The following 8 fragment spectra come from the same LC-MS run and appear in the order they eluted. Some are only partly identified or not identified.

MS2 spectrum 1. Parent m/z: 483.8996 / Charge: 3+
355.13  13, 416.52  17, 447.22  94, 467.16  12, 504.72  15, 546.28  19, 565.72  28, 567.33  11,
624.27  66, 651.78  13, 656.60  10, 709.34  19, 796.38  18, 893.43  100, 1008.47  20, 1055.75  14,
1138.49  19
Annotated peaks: -
Proposed peptide: none found
Measured neutral mass: 1448.677 Da

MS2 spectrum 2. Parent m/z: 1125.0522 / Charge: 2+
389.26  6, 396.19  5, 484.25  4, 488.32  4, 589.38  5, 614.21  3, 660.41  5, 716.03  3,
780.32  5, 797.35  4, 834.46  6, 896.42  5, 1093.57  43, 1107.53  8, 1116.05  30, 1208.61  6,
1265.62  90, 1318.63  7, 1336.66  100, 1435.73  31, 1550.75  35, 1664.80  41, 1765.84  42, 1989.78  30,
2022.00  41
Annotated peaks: 1336.66 -> y13, 1265.62 -> y12, 1093.57 -> y10, 1765.84 -> y17, 1664.80 -> y16, 1550.75 -> y15, 1435.73 -> y14, 1116.05 -> precursor-H2O++, 1318.63 -> y13-H2O, 1208.61 -> y11, 834.46 -> y7, 396.19 -> b4-NH3, 896.42 -> b9-NH3, 660.41 -> y6, 484.25 -> b5, 797.35 -> b8-NH3, 488.32 -> y4
Proposed peptide: QVANATNDVAGDGTTC[Propionamide]ATVLTR 0.70; none of these 0.30
Measured neutral mass: 2248.090 Da

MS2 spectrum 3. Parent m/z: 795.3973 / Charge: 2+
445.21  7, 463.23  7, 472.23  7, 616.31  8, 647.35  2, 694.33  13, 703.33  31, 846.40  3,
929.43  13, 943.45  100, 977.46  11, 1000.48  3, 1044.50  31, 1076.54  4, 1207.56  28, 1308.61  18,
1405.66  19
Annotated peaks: 943.45 -> y9, 1044.50 -> y10, 703.33 -> y7, 1207.56 -> y11, 1405.66 -> y13, 1308.61 -> y12, 694.33 -> y13-H2O++, 616.31 -> y6, 472.23 -> y9++, 445.21 -> y4-NH3, 846.40 -> y8, 647.35 -> b6
Proposed peptide: ALPTYTPE[Methyl]SPGDATR 0.85; none of these 0.15
Calculated monoisotopic mass: 1588.7733 Da | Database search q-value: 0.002 | Measured neutral mass: 1588.780 Da | Residues whose order the peaks leave open: A1-L2, P10-R15

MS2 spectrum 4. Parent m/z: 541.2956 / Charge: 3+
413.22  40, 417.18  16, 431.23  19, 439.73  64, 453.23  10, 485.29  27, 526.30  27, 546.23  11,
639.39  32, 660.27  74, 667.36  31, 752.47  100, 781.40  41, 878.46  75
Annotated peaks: 752.47 -> y6, 660.27 -> b5, 413.22 -> y3, 639.39 -> y5, 526.30 -> y4, 417.18 -> b3, 546.23 -> b4
Proposed peptide: C[Carbamidomethyl]E[Methyl]LENPIILIHEK 0.80; C[Carbamidomethyl]ELE[Methyl]NPIILIHEK 0.10
Measured neutral mass: 1620.865 Da

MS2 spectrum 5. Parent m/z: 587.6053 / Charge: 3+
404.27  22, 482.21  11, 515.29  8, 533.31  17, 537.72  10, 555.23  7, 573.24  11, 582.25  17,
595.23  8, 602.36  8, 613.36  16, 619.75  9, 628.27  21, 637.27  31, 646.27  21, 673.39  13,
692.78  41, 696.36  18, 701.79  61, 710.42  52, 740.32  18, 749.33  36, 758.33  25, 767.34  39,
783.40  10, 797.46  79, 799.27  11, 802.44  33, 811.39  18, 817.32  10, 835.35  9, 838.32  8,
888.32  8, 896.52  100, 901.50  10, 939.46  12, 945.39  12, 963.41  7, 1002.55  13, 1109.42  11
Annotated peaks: 701.79 -> y11-H2O++, 767.34 -> y12++, 637.27 -> y10-H2O++, 758.33 -> y12-H2O++, 646.27 -> y10++, 696.36 -> y5, 582.25 -> y9++, 533.31 -> y4, 945.39 -> y7-H2O, 573.24 -> y9-H2O++, 482.21 -> y7++, 817.32 -> y6-H2O, 537.72 -> y8-H2O++, 835.35 -> y6, 515.29 -> y4-H2O, 963.41 -> y7
Proposed peptide: NLIEQAEQDYEKEK with an aluminium ion in place of three protons (+23.958 Da) (unlocalised) 0.40; none of these 0.60
Measured neutral mass: 1759.794 Da

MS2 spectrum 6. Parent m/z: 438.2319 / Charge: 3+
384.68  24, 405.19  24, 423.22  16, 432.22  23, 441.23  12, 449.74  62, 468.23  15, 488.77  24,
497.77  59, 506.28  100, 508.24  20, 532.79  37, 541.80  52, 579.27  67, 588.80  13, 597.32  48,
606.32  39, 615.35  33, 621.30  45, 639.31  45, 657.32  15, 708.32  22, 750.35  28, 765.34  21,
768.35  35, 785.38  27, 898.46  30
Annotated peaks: 506.28 -> y8++, 449.74 -> y7++, 497.77 -> y8-NH3++, 541.80 -> y9++, 597.32 -> y10-H2O++, 639.31 -> y5-H2O, 606.32 -> y10++, 532.79 -> y9-H2O++, 768.35 -> y6-NH3, 898.46 -> y7, 785.38 -> y6, 384.68 -> y6-NH3++, 432.22 -> precursor-H2O+++, 508.24 -> int LLQE[Cation:Al], 657.32 -> y5, 441.23 -> y7-NH3++
Proposed peptide: TEALLQEPFLK plus an aluminium ion in place of three protons (+23.958 Da), site not determined 0.90
Measured neutral mass: 1311.674 Da

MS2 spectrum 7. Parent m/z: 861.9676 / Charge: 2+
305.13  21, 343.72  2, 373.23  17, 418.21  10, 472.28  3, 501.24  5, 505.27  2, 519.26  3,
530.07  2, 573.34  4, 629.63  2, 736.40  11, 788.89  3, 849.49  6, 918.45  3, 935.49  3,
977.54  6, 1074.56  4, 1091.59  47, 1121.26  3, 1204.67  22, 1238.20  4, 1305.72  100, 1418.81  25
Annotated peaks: 1305.72 -> y11, 1091.59 -> y9, 1418.81 -> y12, 1204.67 -> y10, 305.13 -> b2, 736.40 -> y6, 418.21 -> b3, 977.54 -> y8, 849.49 -> y7, 501.24 -> b4-H2O, 573.34 -> y5, 1074.56 -> y9-NH3, 472.28 -> y4, 519.26 -> b4
Proposed peptide: NW[Trp->Kynurenin]ITINQLYTVPTR 0.90
Calculated monoisotopic mass: 1721.9101 Da | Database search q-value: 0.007 | Measured neutral mass: 1721.921 Da | Residues whose order the peaks leave open: N1-W2, V11-R14

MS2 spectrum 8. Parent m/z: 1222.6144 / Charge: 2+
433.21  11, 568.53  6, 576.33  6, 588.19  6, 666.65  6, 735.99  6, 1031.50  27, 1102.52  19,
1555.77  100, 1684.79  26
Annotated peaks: 1555.77 -> y14, 1031.50 -> y8, 1684.79 -> y15, 1102.52 -> y9, 433.21 -> int FGID
Proposed peptide: TLFGIDIEPADGLAPVW[Dioxidation]NNDVR 0.35; none of these 0.65
Measured neutral mass: 2443.214 Da

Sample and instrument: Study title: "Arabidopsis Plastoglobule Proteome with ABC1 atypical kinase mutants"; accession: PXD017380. Organism of origin: Arabidopsis thaliana. Sample details: strain: Col-0; time: 2.5 weeks growth; medium: soil, 16 hour photoperiod. Proteins were proteolysed with trypsin. Note that the instrument was Q Exactive.